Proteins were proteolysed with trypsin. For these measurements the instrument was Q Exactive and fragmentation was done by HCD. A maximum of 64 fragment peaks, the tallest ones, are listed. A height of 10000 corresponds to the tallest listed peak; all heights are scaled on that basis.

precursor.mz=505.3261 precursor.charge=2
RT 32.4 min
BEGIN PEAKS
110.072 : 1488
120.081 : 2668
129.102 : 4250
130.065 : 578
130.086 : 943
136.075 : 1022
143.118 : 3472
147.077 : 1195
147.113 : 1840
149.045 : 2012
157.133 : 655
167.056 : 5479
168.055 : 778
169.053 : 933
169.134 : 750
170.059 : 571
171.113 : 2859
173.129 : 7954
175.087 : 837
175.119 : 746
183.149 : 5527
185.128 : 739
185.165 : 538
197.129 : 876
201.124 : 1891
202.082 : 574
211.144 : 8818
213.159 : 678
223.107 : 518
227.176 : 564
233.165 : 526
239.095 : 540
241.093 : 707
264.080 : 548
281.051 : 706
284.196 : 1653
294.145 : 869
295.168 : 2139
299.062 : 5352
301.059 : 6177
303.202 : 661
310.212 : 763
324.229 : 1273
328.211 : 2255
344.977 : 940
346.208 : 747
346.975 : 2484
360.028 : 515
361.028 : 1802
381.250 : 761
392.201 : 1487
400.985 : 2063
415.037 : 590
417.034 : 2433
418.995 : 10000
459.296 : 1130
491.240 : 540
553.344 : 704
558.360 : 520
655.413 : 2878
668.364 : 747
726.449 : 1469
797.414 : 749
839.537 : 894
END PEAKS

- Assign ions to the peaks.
  147.113 = y1 +K, 346.208 = y3 +AQ, 459.296 = y4 +L, 558.360 = y5 +V, 655.413 = y6 +P, 328.211 = y6^2+, 726.449 = y7 +A, 839.537 = y8 +I, 171.113 = b2 +AV, 284.196 = b3 +I, 129.102 = y1-H2O, 130.086 = y1-NH3, 143.118 = a2

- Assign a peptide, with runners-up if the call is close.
  AVIAPVLAQK (very high, 99%)

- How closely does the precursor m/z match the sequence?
  Compared with the calculated m/z (505.3239), the error amounts to +4.4 ppm.

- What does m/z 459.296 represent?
  The ion y4 accounts for m/z 459.296: the last 4 residues (LAQK), charge 1+.

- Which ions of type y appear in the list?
  y1, y3, y4, y5, y6, y7 and y8.

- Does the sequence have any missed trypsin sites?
  There are none.